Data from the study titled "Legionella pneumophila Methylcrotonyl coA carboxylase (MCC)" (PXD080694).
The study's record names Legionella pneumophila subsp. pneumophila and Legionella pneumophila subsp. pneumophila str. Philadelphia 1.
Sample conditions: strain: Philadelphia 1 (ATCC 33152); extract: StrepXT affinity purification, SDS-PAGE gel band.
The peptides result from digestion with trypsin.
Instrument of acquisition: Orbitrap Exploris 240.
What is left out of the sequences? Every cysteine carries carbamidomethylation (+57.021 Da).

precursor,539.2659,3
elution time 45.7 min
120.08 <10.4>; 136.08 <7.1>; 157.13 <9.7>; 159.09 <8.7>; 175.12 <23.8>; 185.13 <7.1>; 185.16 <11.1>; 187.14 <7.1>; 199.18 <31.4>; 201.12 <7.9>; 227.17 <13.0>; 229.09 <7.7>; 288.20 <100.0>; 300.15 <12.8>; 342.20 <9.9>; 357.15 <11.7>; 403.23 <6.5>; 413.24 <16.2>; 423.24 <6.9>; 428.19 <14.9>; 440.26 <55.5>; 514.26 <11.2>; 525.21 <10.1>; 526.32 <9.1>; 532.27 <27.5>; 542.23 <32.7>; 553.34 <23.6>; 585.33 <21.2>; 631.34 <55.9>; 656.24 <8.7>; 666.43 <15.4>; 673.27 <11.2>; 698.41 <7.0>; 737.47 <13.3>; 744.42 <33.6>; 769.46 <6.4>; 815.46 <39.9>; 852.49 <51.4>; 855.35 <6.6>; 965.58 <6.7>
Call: NNQANMQALVT[+27.9949]DLR, very likely
Modified residues: formylation on T11
Molecular formula: C65H110N22O24S
Theoretical neutral mass: 1614.7784 Da
Precursor error: -1.6 ppm
Backbone bonds with an ion: 12 of 13
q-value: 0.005
Neutral mass: 1614.776 Da
Residues the ladder does not order: none
Fragment annotation:
120.08 <10.4> <?>; 136.08 <7.1> <?>; 157.13 <9.7> <internal AL-CO>; 159.09 <8.7> <?>; 175.12 <23.8> <y1>; 185.13 <7.1> <internal AL>; 185.16 <11.1> <?>; 187.14 <7.1> <?>; 199.18 <31.4> <?>; 201.12 <7.9> <?>; 227.17 <13.0> <?>; 229.09 <7.7> <b2>; 288.20 <100.0> <y2>; 300.15 <12.8> <?>; 342.20 <9.9> <internal LVT[+27.9949]>; 357.15 <11.7> <b3>; 403.23 <6.5> <y3>; 413.24 <16.2> <internal ALVT[+27.9949]>; 423.24 <6.9> <?>; 428.19 <14.9> <b4>; 440.26 <55.5> <?>; 514.26 <11.2> <y4-H2O>; 525.21 <10.1> <b5-NH3>; 526.32 <9.1> <?>; 532.27 <27.5> <y4>; 542.23 <32.7> <b5>; 553.34 <23.6> <?>; 585.33 <21.2> <?>; 631.34 <55.9> <y5>; 656.24 <8.7> <b6-NH3>; 666.43 <15.4> <?>; 673.27 <11.2> <b6>; 698.41 <7.0> <?>; 737.47 <13.3> <?>; 744.42 <33.6> <y6>; 769.46 <6.4> <?>; 815.46 <39.9> <y7>; 852.49 <51.4> <?>; 855.35 <6.6> <b8-NH3>; 965.58 <6.7> <?>